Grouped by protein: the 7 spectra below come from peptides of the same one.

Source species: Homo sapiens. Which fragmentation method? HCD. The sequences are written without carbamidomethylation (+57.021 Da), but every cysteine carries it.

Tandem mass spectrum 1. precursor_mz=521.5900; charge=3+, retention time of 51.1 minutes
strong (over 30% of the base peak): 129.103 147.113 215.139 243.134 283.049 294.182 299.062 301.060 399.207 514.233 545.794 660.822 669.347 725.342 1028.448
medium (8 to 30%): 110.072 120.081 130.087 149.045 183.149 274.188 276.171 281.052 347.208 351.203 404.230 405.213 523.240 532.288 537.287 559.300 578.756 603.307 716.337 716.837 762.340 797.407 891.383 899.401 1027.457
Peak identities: y1 147.113, y2 294.182, y4 559.300, y8^2+ 545.794, y9^2+ 603.307, y10^2+ 660.822, y11^2+ 725.342, b2 243.134, y1-H2O 129.103, y1-NH3 130.087, y2-H2O 276.171, y3-H2O 404.230, y3-NH3 405.213, y11-H2O^2+ 716.337, a2 215.139, VRFE internal 532.288, H immonium 110.072, F immonium 120.081, y11-H2O^2+ iso1 716.837
Peptide: IEDDVRFEHQFK
Confidence: firm, 99%

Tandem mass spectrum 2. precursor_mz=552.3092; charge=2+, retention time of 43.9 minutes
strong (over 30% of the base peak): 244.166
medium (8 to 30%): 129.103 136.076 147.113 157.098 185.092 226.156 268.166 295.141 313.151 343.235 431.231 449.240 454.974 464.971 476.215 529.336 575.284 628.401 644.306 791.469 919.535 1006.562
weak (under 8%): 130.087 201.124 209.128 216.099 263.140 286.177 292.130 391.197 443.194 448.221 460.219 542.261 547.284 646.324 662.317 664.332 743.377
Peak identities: y1 147.113, y2 244.166, y3 343.235, y5 529.336, y6 628.401, y7 791.469, y8 919.535, y9 1006.562, b2 185.092, b3 313.151, b4 476.215, b5 575.284, b6 662.317, y1-H2O 129.103, y1-NH3 130.087, y2-H2O 226.156, b3-H2O 295.141, b6-H2O 644.306, b7-H2O 743.377, a2 157.098, a4 448.221, SQ internal 216.099, YV internal 263.140, VSV-H2O internal 268.166, VSV internal 286.177, QY internal 292.130, QYV internal 391.197, YVSV internal 449.240, Y immonium 136.076
Peptide: PSQYVSVVPK
Confidence: firm, 99%

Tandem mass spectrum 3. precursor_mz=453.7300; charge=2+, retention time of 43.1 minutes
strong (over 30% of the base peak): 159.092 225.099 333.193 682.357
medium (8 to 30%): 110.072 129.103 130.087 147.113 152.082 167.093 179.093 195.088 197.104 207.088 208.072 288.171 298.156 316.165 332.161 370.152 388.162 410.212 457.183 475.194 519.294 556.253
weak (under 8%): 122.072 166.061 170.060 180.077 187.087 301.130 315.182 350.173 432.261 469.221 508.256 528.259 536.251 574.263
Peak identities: y1 147.113, y2 333.193, y3 432.261, y4 519.294, y5 682.357, y6^2+ 410.212, b2 225.099, b3 388.162, b4 475.194, b5 574.263, y1-H2O 129.103, y1-NH3 130.087, y2-H2O 315.182, y2-NH3 316.165, b2-H2O 207.088, b3-H2O 370.152, b4-H2O 457.183, b5-H2O 556.253, a2 197.104, HY internal 301.130, YSV-H2O internal 332.161, YSV internal 350.173, YSVW internal 536.251, H immonium 110.072, W immonium 159.092
Peptide: SHYSVWK
Confidence: good, 90%

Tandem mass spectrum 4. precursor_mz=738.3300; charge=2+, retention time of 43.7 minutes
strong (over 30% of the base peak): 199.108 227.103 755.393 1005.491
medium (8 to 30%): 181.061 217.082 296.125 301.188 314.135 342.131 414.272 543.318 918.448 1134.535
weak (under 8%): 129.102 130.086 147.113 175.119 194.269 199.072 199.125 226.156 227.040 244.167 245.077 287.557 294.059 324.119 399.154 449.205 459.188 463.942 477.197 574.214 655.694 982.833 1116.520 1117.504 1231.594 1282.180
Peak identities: y1 147.113, y2 244.167, y3 301.188, y4 414.272, y5 543.318, y7 755.393, y8 918.448, y9 1005.491, y10 1134.535, y11 1231.594, b2 245.077, b3 342.131, y1-H2O 129.102, y1-NH3 130.086, y2-H2O 226.156, y10-H2O 1116.520, y10-NH3 1117.504, b3-H2O 324.119, a2 217.082, a3 314.135, EP-CO internal 199.108, EP internal 227.103, PESY internal 477.197
Peptide: DEPESYPDEIGPK
Confidence: firm, 99%

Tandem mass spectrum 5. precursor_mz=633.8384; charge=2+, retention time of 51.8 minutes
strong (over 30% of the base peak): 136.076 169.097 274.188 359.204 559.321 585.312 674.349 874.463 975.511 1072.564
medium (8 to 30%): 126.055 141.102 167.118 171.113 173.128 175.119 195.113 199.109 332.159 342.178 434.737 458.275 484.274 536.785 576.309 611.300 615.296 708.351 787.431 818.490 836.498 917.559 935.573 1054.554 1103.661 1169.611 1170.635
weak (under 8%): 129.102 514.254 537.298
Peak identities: y1 175.119, y3 359.204, y4 458.275, y5 559.321, y6 674.349, y7 787.431, y8 874.463, y9 975.511, y10 1072.564, y10^2+ 536.785, y11 1169.611, y11^2+ 585.312, b2 195.113, b7 708.351, y3-NH3 342.178, y10-H2O 1054.554, y11-H2O^2+ 576.309, a2 167.118, PT-CO internal 171.113, PT internal 199.109, PTSLD internal 514.254, PPTSLD internal 611.300, PTSLDT internal 615.296
Peptide: PPPTSLDTVPSR
Confidence: firm, 99%

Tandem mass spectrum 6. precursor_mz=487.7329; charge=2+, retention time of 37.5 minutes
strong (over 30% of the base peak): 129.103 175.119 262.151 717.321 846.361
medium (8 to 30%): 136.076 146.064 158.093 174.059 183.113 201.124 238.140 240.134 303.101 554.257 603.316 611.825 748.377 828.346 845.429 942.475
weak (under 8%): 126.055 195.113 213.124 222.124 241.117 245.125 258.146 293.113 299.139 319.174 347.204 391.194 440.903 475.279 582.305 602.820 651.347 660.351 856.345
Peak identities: y1 175.119, y2 262.151, y3 391.194, y4 554.257, y5 717.321, y6 846.361, b2 258.146, y1-NH3 158.093, y2-NH3 245.125, y6-H2O 828.346, b2-H2O 240.134, b2-NH3 241.117, EY internal 293.113, Y immonium 136.076
Peptide: KEYYESR
Confidence: firm, 99%

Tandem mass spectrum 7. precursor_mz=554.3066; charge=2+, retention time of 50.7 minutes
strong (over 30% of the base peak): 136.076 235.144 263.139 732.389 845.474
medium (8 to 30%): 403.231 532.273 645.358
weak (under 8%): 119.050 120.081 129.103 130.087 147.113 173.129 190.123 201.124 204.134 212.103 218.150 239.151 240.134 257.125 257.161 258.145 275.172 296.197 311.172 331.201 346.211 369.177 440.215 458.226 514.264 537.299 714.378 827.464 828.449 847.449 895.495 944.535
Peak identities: y1 147.113, y2 275.172, y3 346.211, y4 403.231, y5 532.273, y6 645.358, y7 732.389, y8 845.474, y9 944.535, b2 263.139, y1-H2O 129.103, y1-NH3 130.087, y2-H2O 257.161, y2-NH3 258.145, y5-H2O 514.264, y7-H2O 714.378, y8-H2O 827.464, y8-NH3 828.449, a2 235.144, IS-CO internal 173.129, IS internal 201.124, GAQ internal 257.125, Y immonium 136.076
Peptide: YVISLEGAQK
Confidence: firm, 99%

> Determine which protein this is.
Procollagen galactosyltransferase 2 (COLGALT2, Q8IYK4).

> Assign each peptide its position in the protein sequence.
DEPESYPDEIGPK (122-134), PSQYVSVVPK (325-334), SHYSVWK (416-422), IEDDVRFEHQFK (435-446), YVISLEGAQK (500-509), KEYYESR (539-545), PPPTSLDTVPSR (612-623).

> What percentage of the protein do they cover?
The peptides include 71 of the 626 residues of the protein (11%).